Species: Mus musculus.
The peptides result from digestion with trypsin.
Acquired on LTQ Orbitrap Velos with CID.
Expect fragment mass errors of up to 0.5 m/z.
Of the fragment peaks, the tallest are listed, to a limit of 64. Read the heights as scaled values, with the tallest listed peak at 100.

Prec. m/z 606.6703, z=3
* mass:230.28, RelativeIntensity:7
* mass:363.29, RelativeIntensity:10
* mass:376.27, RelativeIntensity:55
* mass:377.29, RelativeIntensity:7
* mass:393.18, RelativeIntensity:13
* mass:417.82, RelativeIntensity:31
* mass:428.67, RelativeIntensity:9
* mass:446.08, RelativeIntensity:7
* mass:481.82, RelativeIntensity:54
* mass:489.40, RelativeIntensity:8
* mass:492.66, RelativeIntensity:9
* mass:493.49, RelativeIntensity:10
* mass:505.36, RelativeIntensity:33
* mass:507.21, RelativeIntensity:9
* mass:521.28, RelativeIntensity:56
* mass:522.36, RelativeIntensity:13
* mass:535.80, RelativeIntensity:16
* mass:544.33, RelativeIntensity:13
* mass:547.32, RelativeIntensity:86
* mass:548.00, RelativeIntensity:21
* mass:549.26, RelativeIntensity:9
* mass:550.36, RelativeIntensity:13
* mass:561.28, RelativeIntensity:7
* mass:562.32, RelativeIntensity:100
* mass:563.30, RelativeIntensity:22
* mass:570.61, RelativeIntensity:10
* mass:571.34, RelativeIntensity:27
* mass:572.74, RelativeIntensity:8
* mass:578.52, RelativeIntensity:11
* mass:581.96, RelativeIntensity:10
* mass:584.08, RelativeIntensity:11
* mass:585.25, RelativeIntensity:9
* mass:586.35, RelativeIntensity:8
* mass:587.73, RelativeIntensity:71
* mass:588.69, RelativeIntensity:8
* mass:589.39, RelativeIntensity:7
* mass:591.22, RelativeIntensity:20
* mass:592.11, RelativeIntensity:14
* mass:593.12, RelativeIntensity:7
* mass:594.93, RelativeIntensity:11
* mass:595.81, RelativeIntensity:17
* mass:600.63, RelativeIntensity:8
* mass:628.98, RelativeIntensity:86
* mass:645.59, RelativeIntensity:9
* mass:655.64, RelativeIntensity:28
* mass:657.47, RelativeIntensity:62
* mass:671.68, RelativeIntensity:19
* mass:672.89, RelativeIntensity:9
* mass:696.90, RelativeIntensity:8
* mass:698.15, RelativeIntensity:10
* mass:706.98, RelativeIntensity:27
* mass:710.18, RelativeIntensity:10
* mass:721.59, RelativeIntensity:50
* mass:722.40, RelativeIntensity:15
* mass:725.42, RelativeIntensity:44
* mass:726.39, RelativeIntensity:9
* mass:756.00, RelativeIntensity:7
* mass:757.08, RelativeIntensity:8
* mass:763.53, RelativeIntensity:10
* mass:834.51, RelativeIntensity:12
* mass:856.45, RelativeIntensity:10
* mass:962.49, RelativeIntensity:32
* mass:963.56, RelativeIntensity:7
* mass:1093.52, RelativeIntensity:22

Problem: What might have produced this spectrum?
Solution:
#1 [+229.1629]-YNTILQMYGEK[+229.1629] - very high

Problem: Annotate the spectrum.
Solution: 363.29 (y4^2+), 376.27 (y1), 377.29 (y1 13C), 393.18 (b1), 417.82 (b5^2+), 428.67 (y5^2+), 481.82 (b6^2+), 489.40 (b2-H2O), 492.66 (y6^2+), 505.36 (y2), 507.21 (b2), 544.33 (y3-H2O), 547.32 (b7^2+), 549.26 (y7^2+), 562.32 (y3), 563.30 (y3 13C), 591.22 (b3-NH3), 628.98 (b8^2+), 657.47 (b9^2+), 721.59 (b4 or b10^2+), 725.42 (y4), 726.39 (y4 13C), 834.51 (b5), 856.45 (y5), 962.49 (b6), 963.56 (b6 13C), 1093.52 (b7)

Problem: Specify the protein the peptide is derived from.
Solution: TATA element modulatory factor (Tmf1, B9EKI3), residues 1050 to 1060.